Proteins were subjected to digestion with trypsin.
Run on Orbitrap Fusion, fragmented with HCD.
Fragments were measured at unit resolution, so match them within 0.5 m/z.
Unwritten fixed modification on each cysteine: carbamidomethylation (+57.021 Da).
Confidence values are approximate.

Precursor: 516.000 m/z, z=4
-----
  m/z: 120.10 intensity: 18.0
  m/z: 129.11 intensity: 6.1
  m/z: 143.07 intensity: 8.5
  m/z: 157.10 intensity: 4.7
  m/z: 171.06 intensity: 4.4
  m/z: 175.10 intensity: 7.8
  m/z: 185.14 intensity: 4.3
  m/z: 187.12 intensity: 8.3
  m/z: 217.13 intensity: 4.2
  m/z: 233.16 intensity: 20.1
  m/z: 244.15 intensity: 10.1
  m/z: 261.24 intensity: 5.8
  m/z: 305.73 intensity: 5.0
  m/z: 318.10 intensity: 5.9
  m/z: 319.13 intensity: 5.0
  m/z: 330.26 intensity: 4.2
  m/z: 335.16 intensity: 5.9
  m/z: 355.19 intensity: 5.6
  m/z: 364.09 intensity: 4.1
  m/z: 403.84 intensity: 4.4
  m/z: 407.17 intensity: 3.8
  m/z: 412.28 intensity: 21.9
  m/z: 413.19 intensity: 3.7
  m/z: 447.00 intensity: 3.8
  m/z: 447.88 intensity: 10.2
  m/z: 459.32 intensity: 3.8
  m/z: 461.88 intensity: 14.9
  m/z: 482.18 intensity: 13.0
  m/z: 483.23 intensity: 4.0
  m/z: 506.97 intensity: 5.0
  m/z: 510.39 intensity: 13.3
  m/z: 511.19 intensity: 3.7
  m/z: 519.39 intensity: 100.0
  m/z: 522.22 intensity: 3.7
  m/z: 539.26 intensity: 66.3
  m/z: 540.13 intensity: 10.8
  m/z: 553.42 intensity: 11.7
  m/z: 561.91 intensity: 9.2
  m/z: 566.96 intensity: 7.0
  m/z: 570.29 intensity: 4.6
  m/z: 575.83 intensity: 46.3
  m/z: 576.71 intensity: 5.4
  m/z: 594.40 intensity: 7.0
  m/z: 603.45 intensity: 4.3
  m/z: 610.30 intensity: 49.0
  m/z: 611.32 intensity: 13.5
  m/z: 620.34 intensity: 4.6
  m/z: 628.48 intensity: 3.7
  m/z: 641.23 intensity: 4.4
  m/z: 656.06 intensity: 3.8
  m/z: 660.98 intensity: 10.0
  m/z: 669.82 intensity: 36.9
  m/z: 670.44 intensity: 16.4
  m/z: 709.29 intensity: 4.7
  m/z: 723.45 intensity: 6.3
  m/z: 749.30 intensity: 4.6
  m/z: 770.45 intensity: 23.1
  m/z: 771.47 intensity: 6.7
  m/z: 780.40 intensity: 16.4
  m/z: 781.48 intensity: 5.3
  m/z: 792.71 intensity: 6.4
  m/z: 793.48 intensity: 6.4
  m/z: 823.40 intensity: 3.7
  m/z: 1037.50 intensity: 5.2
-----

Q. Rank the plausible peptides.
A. HRTDAQNVDLMGLAGFCR
Confidence in the match: 0.99
Competing matches: none

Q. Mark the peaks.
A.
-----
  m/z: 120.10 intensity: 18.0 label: immonium F
  m/z: 129.11 intensity: 6.1 label: none
  m/z: 143.07 intensity: 8.5 label: none
  m/z: 157.10 intensity: 4.7 label: y1-H2O
  m/z: 171.06 intensity: 4.4 label: none
  m/z: 175.10 intensity: 7.8 label: y1
  m/z: 185.14 intensity: 4.3 label: none
  m/z: 187.12 intensity: 8.3 label: none
  m/z: 217.13 intensity: 4.2 label: none
  m/z: 233.16 intensity: 20.1 label: none
  m/z: 244.15 intensity: 10.1 label: none
  m/z: 261.24 intensity: 5.8 label: none
  m/z: 305.73 intensity: 5.0 label: y5^2
  m/z: 318.10 intensity: 5.9 label: y2-NH3
  m/z: 319.13 intensity: 5.0 label: none
  m/z: 330.26 intensity: 4.2 label: none
  m/z: 335.16 intensity: 5.9 label: y2
  m/z: 355.19 intensity: 5.6 label: b6^2
  m/z: 364.09 intensity: 4.1 label: none
  m/z: 403.84 intensity: 4.4 label: none
  m/z: 407.17 intensity: 3.8 label: none
  m/z: 412.28 intensity: 21.9 label: b7^2
  m/z: 413.19 intensity: 3.7 label: none
  m/z: 447.00 intensity: 3.8 label: none
  m/z: 447.88 intensity: 10.2 label: none
  m/z: 459.32 intensity: 3.8 label: none
  m/z: 461.88 intensity: 14.9 label: b8^2
  m/z: 482.18 intensity: 13.0 label: y3
  m/z: 483.23 intensity: 4.0 label: y3 13C
  m/z: 506.97 intensity: 5.0 label: none
  m/z: 510.39 intensity: 13.3 label: b9-H2O^2 or b4
  m/z: 511.19 intensity: 3.7 label: none
  m/z: 519.39 intensity: 100.0 label: b9^2
  m/z: 522.22 intensity: 3.7 label: y4-NH3
  m/z: 539.26 intensity: 66.3 label: y4
  m/z: 540.13 intensity: 10.8 label: y4 13C
  m/z: 553.42 intensity: 11.7 label: none
  m/z: 561.91 intensity: 9.2 label: none
  m/z: 566.96 intensity: 7.0 label: none
  m/z: 570.29 intensity: 4.6 label: y10^2
  m/z: 575.83 intensity: 46.3 label: b10^2
  m/z: 576.71 intensity: 5.4 label: none
  m/z: 594.40 intensity: 7.0 label: none
  m/z: 603.45 intensity: 4.3 label: none
  m/z: 610.30 intensity: 49.0 label: y5
  m/z: 611.32 intensity: 13.5 label: y5 13C
  m/z: 620.34 intensity: 4.6 label: none
  m/z: 628.48 intensity: 3.7 label: none
  m/z: 641.23 intensity: 4.4 label: b11^2
  m/z: 656.06 intensity: 3.8 label: none
  m/z: 660.98 intensity: 10.0 label: b12-H2O^2
  m/z: 669.82 intensity: 36.9 label: b12^2
  m/z: 670.44 intensity: 16.4 label: none
  m/z: 709.29 intensity: 4.7 label: b6
  m/z: 723.45 intensity: 6.3 label: y6
  m/z: 749.30 intensity: 4.6 label: none
  m/z: 770.45 intensity: 23.1 label: none
  m/z: 771.47 intensity: 6.7 label: none
  m/z: 780.40 intensity: 16.4 label: y7
  m/z: 781.48 intensity: 5.3 label: none
  m/z: 792.71 intensity: 6.4 label: none
  m/z: 793.48 intensity: 6.4 label: none
  m/z: 823.40 intensity: 3.7 label: b7
  m/z: 1037.50 intensity: 5.2 label: b9
-----

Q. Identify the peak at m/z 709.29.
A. What appears at m/z 709.29 is b6, namely the first 6 residues (HRTDAQ), charge 1+.